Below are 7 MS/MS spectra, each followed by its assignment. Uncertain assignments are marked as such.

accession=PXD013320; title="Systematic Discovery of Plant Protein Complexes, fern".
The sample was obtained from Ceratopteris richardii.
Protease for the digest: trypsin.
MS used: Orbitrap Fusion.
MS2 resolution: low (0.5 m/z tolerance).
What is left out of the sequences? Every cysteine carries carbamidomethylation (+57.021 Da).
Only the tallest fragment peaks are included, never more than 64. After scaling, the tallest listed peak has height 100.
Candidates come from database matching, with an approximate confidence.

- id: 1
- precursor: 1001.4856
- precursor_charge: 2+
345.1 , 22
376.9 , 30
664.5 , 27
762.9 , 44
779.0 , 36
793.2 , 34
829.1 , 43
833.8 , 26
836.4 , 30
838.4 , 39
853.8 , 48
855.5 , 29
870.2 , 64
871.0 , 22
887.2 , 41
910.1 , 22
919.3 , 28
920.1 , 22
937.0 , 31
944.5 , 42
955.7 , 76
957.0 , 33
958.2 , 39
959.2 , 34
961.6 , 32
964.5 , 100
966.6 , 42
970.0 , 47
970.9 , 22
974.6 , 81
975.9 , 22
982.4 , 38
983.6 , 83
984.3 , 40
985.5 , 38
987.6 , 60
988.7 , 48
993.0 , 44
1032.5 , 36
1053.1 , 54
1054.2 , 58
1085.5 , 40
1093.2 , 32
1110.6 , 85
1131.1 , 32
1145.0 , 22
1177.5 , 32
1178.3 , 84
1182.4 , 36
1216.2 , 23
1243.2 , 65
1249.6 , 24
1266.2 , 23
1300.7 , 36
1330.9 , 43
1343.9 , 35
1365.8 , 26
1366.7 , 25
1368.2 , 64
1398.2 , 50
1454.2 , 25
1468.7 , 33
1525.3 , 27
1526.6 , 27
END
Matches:
* DITFQNTAGPSGHQAVAMR isolated at M+1, probability 0.60
Observed mass: 2000.957 Da (M+1 peak)
Annotated peaks: y15(2+) at 762.9 | y16(2+) at 836.4 | y17(2+) at 887.2 | y11 at 1110.6

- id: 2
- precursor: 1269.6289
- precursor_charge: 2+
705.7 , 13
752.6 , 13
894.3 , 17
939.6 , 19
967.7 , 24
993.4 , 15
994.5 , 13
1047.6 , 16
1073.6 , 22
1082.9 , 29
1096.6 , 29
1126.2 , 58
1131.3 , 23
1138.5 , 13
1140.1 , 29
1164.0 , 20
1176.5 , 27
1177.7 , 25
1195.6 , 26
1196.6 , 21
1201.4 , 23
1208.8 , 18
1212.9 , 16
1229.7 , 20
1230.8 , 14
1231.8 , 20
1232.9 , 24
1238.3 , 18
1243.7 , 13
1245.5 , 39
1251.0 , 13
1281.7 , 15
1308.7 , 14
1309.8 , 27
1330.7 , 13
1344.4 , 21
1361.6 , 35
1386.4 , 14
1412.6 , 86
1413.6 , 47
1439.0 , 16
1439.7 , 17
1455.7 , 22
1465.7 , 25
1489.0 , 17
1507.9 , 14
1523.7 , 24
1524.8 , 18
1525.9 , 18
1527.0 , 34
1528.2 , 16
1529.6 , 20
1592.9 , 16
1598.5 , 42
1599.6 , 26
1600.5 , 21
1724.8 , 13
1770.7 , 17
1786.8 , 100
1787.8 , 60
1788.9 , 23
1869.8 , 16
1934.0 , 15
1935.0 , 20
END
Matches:
* VLYEVFPM(ox)SFLVEQAGGMAFTGK isolated at M+1, probability 0.60
Observed mass: 2537.243 Da (M+1 peak)
Annotated peaks: y17(2+) at 894.3 | y10 or y18(2+) at 967.7 | y11 at 1096.6 | y12 at 1195.6 | y12 13C at 1196.6 | b10 at 1229.7 | b10 13C at 1230.8 | y13 at 1308.7 | y14 at 1455.7 | y17 at 1786.8 | y17 13C at 1787.8 | y18 at 1934.0 | y18 13C at 1935.0

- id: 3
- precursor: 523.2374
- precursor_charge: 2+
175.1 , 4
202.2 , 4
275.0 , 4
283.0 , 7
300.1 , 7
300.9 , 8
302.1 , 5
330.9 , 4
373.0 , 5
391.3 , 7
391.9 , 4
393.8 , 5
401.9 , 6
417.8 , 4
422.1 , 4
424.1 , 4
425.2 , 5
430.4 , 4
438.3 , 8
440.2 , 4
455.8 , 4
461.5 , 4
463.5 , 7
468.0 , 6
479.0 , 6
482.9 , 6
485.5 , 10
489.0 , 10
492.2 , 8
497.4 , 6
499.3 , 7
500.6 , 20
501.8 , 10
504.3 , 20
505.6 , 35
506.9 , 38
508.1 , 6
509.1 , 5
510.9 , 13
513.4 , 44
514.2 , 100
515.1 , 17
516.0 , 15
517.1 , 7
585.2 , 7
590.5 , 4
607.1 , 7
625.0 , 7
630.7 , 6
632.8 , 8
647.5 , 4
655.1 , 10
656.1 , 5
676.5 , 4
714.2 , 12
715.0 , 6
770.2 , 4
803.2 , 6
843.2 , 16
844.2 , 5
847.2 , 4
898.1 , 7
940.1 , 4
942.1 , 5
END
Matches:
* NSEEFYQK isolated at M+1, probability 0.95
Mods: none; Share of listed intensity explained: 20%; Organism: Ceratopteris richardii; Observed mass: 1044.460 Da (M+1 peak)
Annotated peaks: y2 at 275.0 | b3 at 330.9 | y3 at 438.3 | precursor-H2O(2+) at 513.4 | y4 at 585.2 | b5 at 607.1 | y5 at 714.2 | y5 13C at 715.0 | b6 at 770.2 | y6 at 843.2 | y6 13C at 844.2 | b7 at 898.1

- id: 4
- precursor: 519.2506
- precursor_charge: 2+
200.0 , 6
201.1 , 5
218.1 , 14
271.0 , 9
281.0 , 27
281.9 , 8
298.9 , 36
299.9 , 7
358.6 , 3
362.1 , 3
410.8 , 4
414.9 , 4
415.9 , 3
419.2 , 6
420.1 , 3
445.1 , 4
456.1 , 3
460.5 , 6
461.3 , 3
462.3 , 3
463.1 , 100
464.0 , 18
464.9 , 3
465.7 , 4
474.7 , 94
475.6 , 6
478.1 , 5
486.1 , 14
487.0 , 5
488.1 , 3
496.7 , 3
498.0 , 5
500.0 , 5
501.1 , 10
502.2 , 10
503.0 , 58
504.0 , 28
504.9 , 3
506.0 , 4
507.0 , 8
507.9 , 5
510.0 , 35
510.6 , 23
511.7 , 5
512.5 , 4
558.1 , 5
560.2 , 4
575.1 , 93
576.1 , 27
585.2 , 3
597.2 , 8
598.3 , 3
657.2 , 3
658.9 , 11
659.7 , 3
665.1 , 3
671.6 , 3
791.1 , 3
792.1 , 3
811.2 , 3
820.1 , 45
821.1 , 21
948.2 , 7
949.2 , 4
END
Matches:
* FVN(deam)TPPYQA, probability 0.98
Mods: deamidation on N3; Share of listed intensity explained: 45%; Organism: Ceratopteris richardii; Observed mass: 1036.487 Da
Annotated peaks: y2-H2O at 200.0 | y2 at 218.1 | b3 at 362.1 | b4-H2O at 445.1 | b4 at 463.1 | b4 13C at 464.0 | y4 at 478.1 | precursor-H2O(2+) at 510.0 | y5-NH3 at 558.1 | b5 at 560.2 | y5 at 575.1 | y5 13C at 576.1 | b6 at 657.2 | b7 at 820.1 | b7 13C at 821.1 | b8 at 948.2 | b8 13C at 949.2

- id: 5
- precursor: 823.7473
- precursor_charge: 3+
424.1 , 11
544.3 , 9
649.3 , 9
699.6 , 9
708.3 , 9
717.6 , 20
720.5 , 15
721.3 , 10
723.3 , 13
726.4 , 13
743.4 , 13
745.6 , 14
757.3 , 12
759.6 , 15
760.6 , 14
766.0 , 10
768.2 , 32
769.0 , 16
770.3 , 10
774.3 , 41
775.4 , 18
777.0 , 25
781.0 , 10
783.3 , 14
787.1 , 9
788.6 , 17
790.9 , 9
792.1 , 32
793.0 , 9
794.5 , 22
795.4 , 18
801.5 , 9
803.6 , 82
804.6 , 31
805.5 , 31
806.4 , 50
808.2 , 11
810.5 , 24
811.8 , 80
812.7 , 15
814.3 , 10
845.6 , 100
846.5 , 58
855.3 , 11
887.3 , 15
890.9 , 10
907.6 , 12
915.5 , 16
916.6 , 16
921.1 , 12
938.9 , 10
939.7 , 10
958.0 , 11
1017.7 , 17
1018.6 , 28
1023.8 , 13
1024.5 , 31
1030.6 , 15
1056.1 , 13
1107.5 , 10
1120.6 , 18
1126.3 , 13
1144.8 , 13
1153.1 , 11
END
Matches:
* QWFGAGIFAENTETAPVNIFQK isolated at M+1, probability 0.90
Mods: none; Share of listed intensity explained: 31%; Organism: Ceratopteris richardii; Observed mass: 2468.220 Da (M+1 peak)
Annotated peaks: y5 at 649.3 | b13(2+) at 726.4 | b7-NH3 at 743.4 | b14-H2O(2+) at 768.2 | b14(2+) at 777.0 | b15-H2O(2+) at 803.6 | y7 at 845.6 | y7 13C at 846.5 | y15(2+) at 855.3 | b8 at 907.6 | y8 at 916.6 | y9 at 1017.7 | b10 at 1107.5

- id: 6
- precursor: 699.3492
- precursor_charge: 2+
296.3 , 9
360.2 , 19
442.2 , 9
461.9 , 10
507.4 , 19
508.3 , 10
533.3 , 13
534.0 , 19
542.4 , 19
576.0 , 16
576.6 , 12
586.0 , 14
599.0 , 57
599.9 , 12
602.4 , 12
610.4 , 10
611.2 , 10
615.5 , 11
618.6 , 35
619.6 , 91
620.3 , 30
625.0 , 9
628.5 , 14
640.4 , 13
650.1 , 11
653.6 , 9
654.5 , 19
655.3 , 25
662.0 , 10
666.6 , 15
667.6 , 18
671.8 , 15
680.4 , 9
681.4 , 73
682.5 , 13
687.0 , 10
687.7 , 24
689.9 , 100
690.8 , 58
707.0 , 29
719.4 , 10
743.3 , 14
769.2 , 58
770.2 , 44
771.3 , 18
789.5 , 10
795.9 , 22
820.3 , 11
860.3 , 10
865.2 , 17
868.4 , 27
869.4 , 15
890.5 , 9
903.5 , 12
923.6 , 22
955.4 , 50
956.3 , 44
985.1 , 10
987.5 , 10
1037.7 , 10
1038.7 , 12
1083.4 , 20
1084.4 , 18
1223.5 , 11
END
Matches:
* VTIQSVDM(ox)FGQR isolated at M+1, probability 0.99
Mods: oxidation on M8; Share of listed intensity explained: 34%; Organism: Ceratopteris richardii; Observed mass: 1396.684 Da (M+1 peak)
Annotated peaks: b3-H2O at 296.3 | y3 at 360.2 | b4 at 442.2 | y4 at 507.4 | y9(2+) at 542.4 | y10(2+) at 599.0 | b6-H2O at 610.4 | b6 at 628.5 | y5 at 654.5 | precursor-H2O(2+) at 689.9 | b7 at 743.3 | y6 at 769.2 | y7 at 868.4 | y7 13C at 869.4 | b8 at 890.5 | y8 at 955.4 | y9 at 1083.4

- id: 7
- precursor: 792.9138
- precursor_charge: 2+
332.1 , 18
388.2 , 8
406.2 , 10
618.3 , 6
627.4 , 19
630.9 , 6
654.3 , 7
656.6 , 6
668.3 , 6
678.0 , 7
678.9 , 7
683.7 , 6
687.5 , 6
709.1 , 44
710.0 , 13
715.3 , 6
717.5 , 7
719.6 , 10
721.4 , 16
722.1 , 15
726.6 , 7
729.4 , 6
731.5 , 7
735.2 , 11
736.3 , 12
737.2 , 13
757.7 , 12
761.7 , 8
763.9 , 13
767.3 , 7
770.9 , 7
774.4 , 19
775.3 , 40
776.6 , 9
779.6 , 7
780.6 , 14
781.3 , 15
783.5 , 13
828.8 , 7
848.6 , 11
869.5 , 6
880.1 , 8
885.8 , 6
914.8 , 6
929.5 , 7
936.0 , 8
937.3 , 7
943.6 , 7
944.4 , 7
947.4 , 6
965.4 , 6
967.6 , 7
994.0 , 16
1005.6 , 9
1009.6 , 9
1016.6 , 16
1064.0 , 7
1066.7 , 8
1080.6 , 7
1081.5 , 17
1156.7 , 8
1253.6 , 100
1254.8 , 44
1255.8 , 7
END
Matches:
* PAYPGGIFNFLGFGK, probability 0.50
Observed mass: 1583.813 Da
Annotated peaks: b3 at 332.1 | y12(2+) at 627.4 | y6 at 668.3 | y13(2+) at 709.1 | y8 at 929.5 | y11 at 1156.7 | y12 at 1253.6 | y12 13C at 1254.8